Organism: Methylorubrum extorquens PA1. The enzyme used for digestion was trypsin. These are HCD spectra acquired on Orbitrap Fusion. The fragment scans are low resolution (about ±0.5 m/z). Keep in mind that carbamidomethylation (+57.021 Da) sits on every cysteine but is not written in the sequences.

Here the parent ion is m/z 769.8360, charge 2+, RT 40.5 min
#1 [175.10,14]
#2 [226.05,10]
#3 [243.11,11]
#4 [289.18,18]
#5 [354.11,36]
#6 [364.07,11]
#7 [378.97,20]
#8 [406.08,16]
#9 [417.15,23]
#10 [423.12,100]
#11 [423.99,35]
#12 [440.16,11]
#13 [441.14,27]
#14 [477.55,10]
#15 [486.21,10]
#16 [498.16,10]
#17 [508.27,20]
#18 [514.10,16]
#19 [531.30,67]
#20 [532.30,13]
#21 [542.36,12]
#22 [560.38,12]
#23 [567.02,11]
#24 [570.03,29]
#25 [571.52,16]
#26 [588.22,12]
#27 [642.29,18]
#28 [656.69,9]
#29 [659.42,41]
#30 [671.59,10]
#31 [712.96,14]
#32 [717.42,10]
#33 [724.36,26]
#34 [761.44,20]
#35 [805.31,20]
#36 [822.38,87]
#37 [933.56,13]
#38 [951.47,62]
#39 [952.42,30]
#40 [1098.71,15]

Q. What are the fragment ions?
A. y(1) +R at 175.10 | y(2) +N at 289.18 | y(3) +Q at 417.15 | y(4) +N at 531.30 | y(5) +Q at 659.42 | y(6) +Y at 822.38 | y(7) +E at 951.47 | b(2) +[Gln->pyro-Glu]-QN at 226.05 | b(3) +Q at 354.11 | b(4) +S at 441.14 | b(5) +F at 588.22 | b(6) +E at 717.42 | y(5)-NH3 at 642.29 | b(4)-H2O at 423.12 | b(4)-H2O iso1 at 423.99 | y(4) iso1 at 532.30 | y(7) iso1 at 952.42

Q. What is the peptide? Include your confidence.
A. [Gln->pyro-Glu]-QNQSFEYQNQNR
Conf.: 0.99
Other possibilities: none in contention

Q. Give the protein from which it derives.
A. Uncharacterized protein (TK0001_6202, A0A2N9AZL9), residues 41 to 52 (not unique: other genes encoding it, 2).